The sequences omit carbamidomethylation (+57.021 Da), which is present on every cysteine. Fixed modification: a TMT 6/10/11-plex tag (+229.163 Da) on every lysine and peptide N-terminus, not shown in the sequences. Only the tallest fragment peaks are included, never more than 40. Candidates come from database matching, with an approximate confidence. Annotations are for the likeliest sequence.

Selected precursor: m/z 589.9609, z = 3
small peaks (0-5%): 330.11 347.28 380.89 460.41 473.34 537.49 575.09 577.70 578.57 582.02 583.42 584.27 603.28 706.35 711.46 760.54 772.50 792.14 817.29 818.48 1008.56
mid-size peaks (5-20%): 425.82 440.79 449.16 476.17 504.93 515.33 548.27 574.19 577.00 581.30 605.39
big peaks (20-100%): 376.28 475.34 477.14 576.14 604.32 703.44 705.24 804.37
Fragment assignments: 347.28 y3 +DGR; 460.41 y4 +L; 574.19 y5 +N; 817.29 y7 +GW; 473.34 y9^2 +GA; 581.30 b3 +GMY; 1008.56 b8; 504.93 b8^2; 711.46 b11^2 +WNL; 330.11 y3-NH3; 818.48 y7 M+1
Proposed sequence: GMYLEGAGWNLDGR
Certainty: 0.90
Next best: none found
Modified residues: only the fixed ones
Molecular formula: C75[13C]4H119N20[15N]O23S
Calculated mass: 1766.8613 Da
Explained intensity: 8%
Bonds covered: 7 of 13
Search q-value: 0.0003
From protein: Dynein-1-beta heavy chain (PAPYR_7517, A0ABQ8UCW4)
Species: Paratrimastix pyriformis
Order taken from the database: G1-Y3, L4-E5, G6-A7, D12-R14

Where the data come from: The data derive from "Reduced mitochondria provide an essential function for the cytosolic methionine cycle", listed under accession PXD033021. The biological source of the sample is Paratrimastix pyriformis. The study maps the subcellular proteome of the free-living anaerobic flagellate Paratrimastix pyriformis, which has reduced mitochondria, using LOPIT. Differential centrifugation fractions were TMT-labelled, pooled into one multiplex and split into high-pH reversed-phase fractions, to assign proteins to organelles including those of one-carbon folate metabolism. Sample conditions: material: cells; tmt channels: differential centrifugation subcellular fractions (LOPIT). Digestion protease: trypsin. MS2 spectra: CID, acquired on Orbitrap Fusion. MS2 resolution: low (0.5 m/z tolerance).